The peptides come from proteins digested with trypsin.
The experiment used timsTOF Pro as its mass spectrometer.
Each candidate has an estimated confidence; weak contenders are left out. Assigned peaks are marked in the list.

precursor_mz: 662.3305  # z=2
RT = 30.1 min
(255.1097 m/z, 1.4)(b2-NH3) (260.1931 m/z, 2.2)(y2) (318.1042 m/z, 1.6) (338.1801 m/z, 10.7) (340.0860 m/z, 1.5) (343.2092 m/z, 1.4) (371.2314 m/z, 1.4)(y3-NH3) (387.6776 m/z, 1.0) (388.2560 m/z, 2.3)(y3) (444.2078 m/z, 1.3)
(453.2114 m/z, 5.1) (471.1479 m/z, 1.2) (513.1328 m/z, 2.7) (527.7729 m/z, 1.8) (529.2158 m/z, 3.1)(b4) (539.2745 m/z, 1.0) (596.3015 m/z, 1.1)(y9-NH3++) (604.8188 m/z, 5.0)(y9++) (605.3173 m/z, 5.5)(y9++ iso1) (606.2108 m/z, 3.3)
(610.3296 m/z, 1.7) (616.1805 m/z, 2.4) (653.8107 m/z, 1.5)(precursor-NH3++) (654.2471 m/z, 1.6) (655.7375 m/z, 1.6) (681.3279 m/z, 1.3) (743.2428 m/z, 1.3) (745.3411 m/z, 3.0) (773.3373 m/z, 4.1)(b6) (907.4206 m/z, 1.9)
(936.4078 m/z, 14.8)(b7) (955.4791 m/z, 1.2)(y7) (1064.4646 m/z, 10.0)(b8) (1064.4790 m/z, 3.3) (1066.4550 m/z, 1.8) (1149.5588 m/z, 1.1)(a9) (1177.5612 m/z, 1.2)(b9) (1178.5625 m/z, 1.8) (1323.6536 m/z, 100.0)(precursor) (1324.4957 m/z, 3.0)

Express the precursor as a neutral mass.
1322.646 Da, where the mass equals 2 times (m/z − 1.00728).

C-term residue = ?
That is lysine (K).

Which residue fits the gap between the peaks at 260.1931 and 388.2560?
Observed difference: 128.0629. Matching residue: glutamine (Q). Residue mass: 128.0586.

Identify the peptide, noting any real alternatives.
- DRPC[+57.0215]MLYQIK [0.99]

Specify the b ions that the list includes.
b4, b6, b7, b8 and b9.

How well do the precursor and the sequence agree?
The calculated m/z is 662.3310, so the error is -0.8 ppm.

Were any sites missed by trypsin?
Zero.